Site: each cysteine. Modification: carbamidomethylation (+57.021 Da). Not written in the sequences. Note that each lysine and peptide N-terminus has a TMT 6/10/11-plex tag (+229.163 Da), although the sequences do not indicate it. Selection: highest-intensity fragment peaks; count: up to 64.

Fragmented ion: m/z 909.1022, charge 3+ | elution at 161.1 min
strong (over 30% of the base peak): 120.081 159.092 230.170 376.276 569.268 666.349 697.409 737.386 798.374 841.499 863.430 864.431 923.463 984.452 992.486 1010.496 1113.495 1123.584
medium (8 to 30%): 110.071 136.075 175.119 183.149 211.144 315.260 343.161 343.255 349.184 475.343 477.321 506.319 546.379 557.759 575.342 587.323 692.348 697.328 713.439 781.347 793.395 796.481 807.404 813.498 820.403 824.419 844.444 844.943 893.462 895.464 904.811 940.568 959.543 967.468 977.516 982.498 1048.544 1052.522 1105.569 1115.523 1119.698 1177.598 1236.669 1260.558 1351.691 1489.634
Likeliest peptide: LYCAWSLLDNFEWTQGYSSR
Posterior probability: 99%
Modifications: only the fixed ones
Mass error: +0.1 ppm
Bond coverage: 17 of 19
Source protein: Glucosylceramidase beta 3 (gene/pseudogene) (GBA3, A0ABI7ZG03)
Organism: Felis catus
Observed mass: 2724.285 Da
Residues the ladder does not order: G16-Y17
Fragment annotation:
120.08  immonium F
136.08  immonium Y
159.09  immonium W
175.12  y(1)
230.17  intact tag
315.26  a(1)
343.16  internal LDN
343.26  b(1)
349.18  y(3)
506.32  b(2)
569.27  y(5)
666.35  b(3)
697.33  y(6)
737.39  b(4)
781.35  y(7)-NH3
798.37  y(7)
895.46  a(5)
923.46  b(5)
982.50  a(6)
984.45  y(8)
992.49  b(6)-H2O
1010.50  b(6)
1105.57  b(7)-H2O
1113.50  y(9)
1123.58  b(7)
1236.67  b(8)
1260.56  y(10)
1351.69  b(9)
1489.63  y(12)

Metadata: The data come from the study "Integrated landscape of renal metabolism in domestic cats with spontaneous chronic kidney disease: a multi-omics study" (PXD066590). Source organism: Felis catus. Recorded for this sample: material: kidney medulla. Digestion enzyme: trypsin. MS used: Orbitrap Fusion Lumos.